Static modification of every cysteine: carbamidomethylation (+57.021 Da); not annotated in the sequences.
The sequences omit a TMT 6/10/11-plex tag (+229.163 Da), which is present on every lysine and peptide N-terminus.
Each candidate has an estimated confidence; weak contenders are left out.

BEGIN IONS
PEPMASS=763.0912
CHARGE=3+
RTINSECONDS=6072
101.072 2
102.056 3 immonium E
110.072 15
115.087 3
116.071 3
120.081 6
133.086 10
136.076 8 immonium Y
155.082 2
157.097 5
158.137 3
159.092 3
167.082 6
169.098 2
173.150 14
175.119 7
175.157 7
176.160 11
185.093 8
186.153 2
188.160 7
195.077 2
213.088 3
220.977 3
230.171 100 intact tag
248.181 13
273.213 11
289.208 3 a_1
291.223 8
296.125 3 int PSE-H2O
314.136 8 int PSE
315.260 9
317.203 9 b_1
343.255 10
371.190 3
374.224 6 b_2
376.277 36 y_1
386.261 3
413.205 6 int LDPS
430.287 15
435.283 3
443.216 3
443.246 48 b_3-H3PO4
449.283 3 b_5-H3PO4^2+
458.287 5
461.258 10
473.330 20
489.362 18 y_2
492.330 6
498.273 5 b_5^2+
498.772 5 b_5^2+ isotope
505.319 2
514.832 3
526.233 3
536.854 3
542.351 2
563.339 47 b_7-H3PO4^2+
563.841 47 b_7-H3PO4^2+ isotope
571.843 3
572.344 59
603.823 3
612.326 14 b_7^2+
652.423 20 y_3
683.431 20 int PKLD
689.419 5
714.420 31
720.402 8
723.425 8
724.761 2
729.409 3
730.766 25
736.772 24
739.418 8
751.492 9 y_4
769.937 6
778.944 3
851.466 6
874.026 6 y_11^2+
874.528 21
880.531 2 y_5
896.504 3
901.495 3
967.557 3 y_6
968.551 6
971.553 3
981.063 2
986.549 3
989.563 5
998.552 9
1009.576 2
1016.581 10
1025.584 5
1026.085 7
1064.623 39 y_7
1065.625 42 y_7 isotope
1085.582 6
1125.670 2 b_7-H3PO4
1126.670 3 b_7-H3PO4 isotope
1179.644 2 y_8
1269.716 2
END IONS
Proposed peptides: {"SGS[Phospho]PKLDPSEVYLK": "99%"}
Mods: phosphorylation on S3
Chemical formula: C92[13C]12H171N19[15N]3O32P
Explained intensity: 49%
Cleavages seen: 12 of 13
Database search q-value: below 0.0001
Observed mass: 2286.252 Da

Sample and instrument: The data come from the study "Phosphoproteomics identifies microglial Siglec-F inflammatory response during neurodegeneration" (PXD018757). The sample was taken from Mus musculus. Conditions of this sample: method: TMT labelled, phosphopeptide enrichment, LC-MS/MS. Digestion: trypsin. Fragmentation technique: HCD.